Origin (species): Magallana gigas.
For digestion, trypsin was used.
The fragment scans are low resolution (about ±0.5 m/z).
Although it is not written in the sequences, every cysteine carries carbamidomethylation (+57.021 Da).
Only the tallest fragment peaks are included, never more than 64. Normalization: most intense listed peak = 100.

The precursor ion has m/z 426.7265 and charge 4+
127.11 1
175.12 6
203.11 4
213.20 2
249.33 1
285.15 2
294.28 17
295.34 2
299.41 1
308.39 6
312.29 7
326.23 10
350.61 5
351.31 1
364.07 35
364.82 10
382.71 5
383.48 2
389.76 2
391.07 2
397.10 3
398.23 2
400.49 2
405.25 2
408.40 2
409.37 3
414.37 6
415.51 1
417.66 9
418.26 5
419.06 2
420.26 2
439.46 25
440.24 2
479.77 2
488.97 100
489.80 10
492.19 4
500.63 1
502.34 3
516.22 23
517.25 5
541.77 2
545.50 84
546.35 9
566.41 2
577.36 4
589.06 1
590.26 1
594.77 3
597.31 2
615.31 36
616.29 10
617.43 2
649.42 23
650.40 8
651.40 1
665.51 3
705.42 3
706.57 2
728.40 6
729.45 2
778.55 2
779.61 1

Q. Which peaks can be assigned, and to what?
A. y1+ +R at 175.12, y2+ +H at 312.29, y6++ at 382.71, y7++ +L at 439.46, y8++ +V at 488.97, y8+++ at 326.23, y9++ +I at 545.50, y9+++ at 364.07, b4+ at 516.22, b5+ +V at 615.31, b6+ +I at 728.40, b6++ at 364.82, b7++ +V at 414.37, y2-H2O+ at 294.28, b4+ M+1 at 517.25, b5+ M+1 at 616.29, b6+ M+1 at 729.45

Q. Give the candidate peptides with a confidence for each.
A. DRDEVIVLHVTDHR (confident)

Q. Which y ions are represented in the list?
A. y1, y2, y6, y7, y8 and y9.